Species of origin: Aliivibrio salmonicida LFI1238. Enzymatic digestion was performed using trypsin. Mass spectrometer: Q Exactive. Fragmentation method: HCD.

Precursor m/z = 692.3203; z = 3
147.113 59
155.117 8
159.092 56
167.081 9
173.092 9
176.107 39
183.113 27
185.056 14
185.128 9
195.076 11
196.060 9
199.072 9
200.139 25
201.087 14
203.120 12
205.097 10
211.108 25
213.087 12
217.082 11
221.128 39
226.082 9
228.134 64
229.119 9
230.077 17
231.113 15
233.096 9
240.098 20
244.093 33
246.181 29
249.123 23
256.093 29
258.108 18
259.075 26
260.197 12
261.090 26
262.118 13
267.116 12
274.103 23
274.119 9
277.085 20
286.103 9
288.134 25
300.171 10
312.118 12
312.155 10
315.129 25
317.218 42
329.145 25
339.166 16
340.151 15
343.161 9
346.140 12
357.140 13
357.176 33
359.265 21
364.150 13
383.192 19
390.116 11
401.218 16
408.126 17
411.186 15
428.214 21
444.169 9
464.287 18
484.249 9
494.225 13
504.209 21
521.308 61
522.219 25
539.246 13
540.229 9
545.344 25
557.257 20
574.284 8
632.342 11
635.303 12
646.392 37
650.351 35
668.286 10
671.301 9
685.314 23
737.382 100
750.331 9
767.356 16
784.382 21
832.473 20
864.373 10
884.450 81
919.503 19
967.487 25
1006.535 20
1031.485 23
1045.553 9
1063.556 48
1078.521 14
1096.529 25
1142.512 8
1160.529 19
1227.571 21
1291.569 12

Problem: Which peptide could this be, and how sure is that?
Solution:
* LNEAEQVMEM[Oxidation]FSEGFGLK (0.99)

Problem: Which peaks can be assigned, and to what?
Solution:
- y7, 737.38
- y8, 884.45
- b2, 228.13
- y5, 521.31
- y1, 147.11
- y3, 317.22
- y6, 650.35
- b3, 357.18
- SEG-H2O internal, 256.09
- y9-CH4SO, 967.49
- y10-CH4SO, 1096.53
- a2, 200.14
- b2-NH3, 211.11
- NEA internal, 315.13
- AEQ internal, 329.15
- y9, 1031.49
- b6, 685.31
- SEG internal, 274.10
- y11-CH4SO, 1227.57
- b4, 428.21
- b7, 784.38
- b5, 557.26
- y10, 1160.53
- y4, 464.29
- MEM[Oxidation] internal, 408.13
- b3-H2O, 339.17
- b7-NH3, 767.36
- b3-NH3, 340.15
- b4-NH3, 411.19
- GFG internal, 262.12
- b5-H2O, 539.25
- y2, 260.20
- y11, 1291.57
- MEM[Oxidation]-H2O internal, 390.12
- y6-H2O, 632.34
- b6-NH3, 668.29
- b5-NH3, 540.23
- NEAE internal, 444.17
- y10-H2O, 1142.51
Probable co-eluting peptide: FTDSAINNFGSSWTWLVK, 3+, precursor 691.67. Ions: y2 246.18, b2 249.12, y3 359.27, b3 364.15, b5 522.22, y4 545.34, b6 635.30, y5 646.39, y6 832.47, y7 919.50, y8 1006.54, y9 1063.56